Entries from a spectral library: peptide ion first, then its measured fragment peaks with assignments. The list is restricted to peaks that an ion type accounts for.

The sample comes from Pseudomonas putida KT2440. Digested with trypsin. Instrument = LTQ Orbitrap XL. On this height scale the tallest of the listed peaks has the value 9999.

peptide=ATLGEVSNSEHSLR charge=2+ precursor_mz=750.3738
173.092 ... 1637 = b(2)
175.118 ... 884 = y(1)
268.164 ... 2683 = b(3)-H2O
300.155 ... 1661 = internal LGE
375.237 ... 909 = y(3)
472.236 ... 447 = b(5)
512.294 ... 1452 = y(4)
514.760 ... 815 = y(9)^2+
607.792 ... 2794 = y(11)^2+
664.329 ... 3292 = y(12)^2+
728.372 ... 888 = y(6)
741.862 ... 427 = parent-NH3^2+
842.403 ... 1738 = y(7)
929.438 ... 9999 = y(8)
1028.507 ... 5888 = y(9)
1157.557 ... 759 = y(10)
1214.570 ... 6131 = y(11)
1327.650 ... 418 = y(12)
Match confidence: 99%